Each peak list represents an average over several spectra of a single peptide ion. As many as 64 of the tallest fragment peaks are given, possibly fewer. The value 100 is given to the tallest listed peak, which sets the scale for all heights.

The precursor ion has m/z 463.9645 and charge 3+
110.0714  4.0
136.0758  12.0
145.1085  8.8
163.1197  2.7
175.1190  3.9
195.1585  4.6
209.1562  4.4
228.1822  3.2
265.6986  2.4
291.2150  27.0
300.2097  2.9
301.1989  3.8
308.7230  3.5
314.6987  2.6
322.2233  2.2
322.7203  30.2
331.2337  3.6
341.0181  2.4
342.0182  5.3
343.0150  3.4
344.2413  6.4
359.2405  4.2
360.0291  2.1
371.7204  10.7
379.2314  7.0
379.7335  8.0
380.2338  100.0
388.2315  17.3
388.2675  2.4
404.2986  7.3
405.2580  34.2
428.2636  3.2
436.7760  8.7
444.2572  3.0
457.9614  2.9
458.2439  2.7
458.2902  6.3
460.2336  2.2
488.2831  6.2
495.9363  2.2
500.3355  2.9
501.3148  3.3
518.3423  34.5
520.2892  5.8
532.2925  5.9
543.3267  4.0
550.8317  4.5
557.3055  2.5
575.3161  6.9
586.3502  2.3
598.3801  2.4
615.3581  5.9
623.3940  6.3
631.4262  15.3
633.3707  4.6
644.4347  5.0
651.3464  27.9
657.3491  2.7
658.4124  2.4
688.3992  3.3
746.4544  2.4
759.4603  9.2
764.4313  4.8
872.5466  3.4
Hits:
#1 (+144.10)-K(+144.10)LNDLLNK(+144.10) (very high)
Elemental formula: C54[13C]9H112N15[15N]3O16; Protein: Protein PFC0760c (PFC0760c, O77384); Protein positions: 643-650; Protein's organism: Plasmodium falciparum; Residues whose order the peaks leave open: none
Explained peaks: {"cleaved tag": 145.1085, "b1++": 209.1562, "b2++": 265.6986, "y1": 291.2150, "b3++": 322.7203, "b4-NH3++": 371.7204, "b4++": 380.2338, "y2-NH3": 388.2315, "y2": 405.2580, "b5-NH3++": 428.2636, "b5++": 436.7760, "parent-H2O+++": 457.9614, "parent-NH3+++": 458.2902, "y3-H2O": 500.3355, "y3-NH3": 501.3148, "y3": 518.3423, "y4": 631.4262, "b3": 644.4347, "y5": 746.4544, "b4": 759.4603, "b5": 872.5466}

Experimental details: The sample under study is from Plasmodium falciparum. Fragmentation = HCD.